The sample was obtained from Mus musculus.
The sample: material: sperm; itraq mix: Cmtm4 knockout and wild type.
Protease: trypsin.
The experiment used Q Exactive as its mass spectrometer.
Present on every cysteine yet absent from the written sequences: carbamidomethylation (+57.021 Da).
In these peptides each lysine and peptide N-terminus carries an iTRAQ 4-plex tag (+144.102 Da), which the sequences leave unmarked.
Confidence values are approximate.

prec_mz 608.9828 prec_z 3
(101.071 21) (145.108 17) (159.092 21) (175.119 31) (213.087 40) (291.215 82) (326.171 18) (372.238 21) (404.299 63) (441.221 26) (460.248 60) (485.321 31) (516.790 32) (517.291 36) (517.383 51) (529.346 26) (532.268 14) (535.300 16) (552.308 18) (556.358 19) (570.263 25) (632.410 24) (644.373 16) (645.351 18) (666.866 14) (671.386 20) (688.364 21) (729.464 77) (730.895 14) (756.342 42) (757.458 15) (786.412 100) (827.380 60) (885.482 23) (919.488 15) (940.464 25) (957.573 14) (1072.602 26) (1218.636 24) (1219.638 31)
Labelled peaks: y1 +R = 175.119, y3 +HE = 441.221, y4 +E = 570.263, y5 +W = 756.342, y6 +A = 827.380, y7 +L = 940.464, b2 +IN = 372.238, b3 +L = 485.321, b4 +A = 556.358, b5 +D = 671.386, b6 +D = 786.412, b7 +V = 885.482, imm W = 159.092, cleaved tag = 145.108
Proposed sequence: INLADDVLAWEHER
ID confidence: 99%
Calculated monoisotopic mass: 1823.9288 Da
Error: -1.2 ppm
Matched intensity: 37%
Bonds covered: 11 of 13
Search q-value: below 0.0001
Species: Mus musculus
Neutral mass: 1823.927 Da
Residues the ladder does not order: I1-N2, H12-E13